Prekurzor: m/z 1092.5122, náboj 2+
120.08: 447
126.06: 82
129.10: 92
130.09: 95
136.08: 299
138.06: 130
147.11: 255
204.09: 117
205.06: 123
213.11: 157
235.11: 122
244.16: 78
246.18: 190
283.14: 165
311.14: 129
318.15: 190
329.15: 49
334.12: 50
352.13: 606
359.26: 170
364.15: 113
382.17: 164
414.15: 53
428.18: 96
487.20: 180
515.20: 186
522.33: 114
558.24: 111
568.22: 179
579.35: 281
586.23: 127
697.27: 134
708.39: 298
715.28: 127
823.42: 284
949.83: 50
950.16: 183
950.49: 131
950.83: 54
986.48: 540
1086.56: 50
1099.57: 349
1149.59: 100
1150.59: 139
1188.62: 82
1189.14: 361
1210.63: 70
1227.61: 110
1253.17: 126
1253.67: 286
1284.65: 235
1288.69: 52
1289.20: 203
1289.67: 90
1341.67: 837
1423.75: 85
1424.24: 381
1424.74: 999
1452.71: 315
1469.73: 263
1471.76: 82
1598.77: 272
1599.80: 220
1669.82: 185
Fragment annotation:
147.11  y1 +K
246.18  y2 +V
359.26  y3 +L
522.33  y4 +Y
579.35  y5 +G
708.39  y6 +E
823.42  y7 +D
986.48  y8 +Y
1099.57  y9 +I
1227.61  y10 +Q
1284.65  y11 +G
1341.67  y12 +G
1469.73  y13 +Q
1598.77  y14 +E
1669.82  y15 +A
205.06  b2 +TC
352.13  b3 +F
515.20  b4 +Y
586.23  b5 +A
715.28  b6 +E
129.10  y1-H2O
130.09  y1-NH3
1452.71  y13-NH3
334.12  b3-H2O
568.22  b5-H2O
697.27  b6-H2O
487.20  a4
558.24  a5
235.11  internal-YA
283.14  internal-FY-CO
311.14  internal-FY
329.15  internal-AEQ
364.15  internal-YAE
414.15  internal-CFY
120.08  immonium F
136.08  immonium Y
Candidate: TCFYAEQGGQIYDEGYLVK [fairly confident, 90%]
Modified residues: none; Formula: C99H142N22O32S; Theoretical neutral mass: 2182.9881 Da; Matched intensity: 63%; Backbone bonds with an ion: 17 of 18; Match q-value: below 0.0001; From protein: Alanine--tRNA ligase, cytoplasmic (Aars1, Q8BGQ7); Protein positions: 532-550; Stretches of unproven order: T1-C2

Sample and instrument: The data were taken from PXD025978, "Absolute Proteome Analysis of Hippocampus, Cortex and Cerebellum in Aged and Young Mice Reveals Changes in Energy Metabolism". Sample organism: Mus musculus. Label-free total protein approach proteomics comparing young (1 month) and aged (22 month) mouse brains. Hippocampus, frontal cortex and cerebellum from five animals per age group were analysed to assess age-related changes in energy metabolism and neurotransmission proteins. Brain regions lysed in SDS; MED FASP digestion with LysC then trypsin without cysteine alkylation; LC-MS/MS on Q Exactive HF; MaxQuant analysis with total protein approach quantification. Proteins were proteolysed with trypsin. The fragmentation method was HCD, and the measurements were made on Q Exactive HF.